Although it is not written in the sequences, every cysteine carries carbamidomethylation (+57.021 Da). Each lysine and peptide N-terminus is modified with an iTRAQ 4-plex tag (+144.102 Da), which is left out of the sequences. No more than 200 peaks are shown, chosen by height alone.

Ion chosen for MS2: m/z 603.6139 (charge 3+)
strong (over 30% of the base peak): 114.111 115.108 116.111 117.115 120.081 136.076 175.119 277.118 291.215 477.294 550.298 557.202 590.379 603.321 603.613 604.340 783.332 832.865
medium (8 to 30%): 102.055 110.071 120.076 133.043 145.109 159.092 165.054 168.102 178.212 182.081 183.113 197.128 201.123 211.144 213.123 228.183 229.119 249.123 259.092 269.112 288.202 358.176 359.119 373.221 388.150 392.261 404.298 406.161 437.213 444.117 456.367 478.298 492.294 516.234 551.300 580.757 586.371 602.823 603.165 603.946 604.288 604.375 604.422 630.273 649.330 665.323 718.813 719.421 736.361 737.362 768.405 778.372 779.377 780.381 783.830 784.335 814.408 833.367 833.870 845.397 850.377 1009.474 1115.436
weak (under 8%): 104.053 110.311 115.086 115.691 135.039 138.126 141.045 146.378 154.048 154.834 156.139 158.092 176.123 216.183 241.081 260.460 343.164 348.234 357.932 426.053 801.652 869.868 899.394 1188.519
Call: VEFEELCADLFDR + a sodium ion in place of a proton (+21.982 Da) (site open)
Confidence in the match: 0.90
Source protein: Hypoxia up-regulated protein 1 (Hyou1, Q9JKR6)
Residues: 346-358
Marked peaks:
| m/z | ion |
|---|---|
| 102.055 | immonium E |
| 114.111 | reporter |
| 115.108 | reporter |
| 116.111 | reporter |
| 117.115 | reporter |
| 120.081 | immonium F |
| 133.043 | immonium C(cam) |
| 145.109 | whole tag |
| 158.092 | y1-NH3 |
| 175.119 | y1 |
| 176.123 | y1 13C |
| 216.183 | a1 |
| 373.221 | b2 |
| 388.150 | internal EFE-H2O |
| 406.161 | internal EFE |
| 437.213 | y3 |
| 492.294 | a3 |
| 550.298 | y4 |
| 551.300 | y4 13C |
| 580.757 | y9²⁺ |
| 603.613 | prec³⁺ |
| 603.946 | prec³⁺ 13C |
| 649.330 | b4 |
| 665.323 | y5 |
| 718.813 | y11²⁺ |
| 736.361 | y6 |
| 737.362 | y6 13C |
| 783.332 | y12²⁺ |
| 783.830 | y12²⁺ 13C |
| 784.335 | y12²⁺ 13C2 |
| 1009.474 | y8 |

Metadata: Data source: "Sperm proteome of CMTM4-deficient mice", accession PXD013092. The sample was taken from Mus musculus. Conditions of this sample: material: sperm; itraq mix: Cmtm4 knockout and wild type. The protease used was trypsin. Instrument = Q Exactive.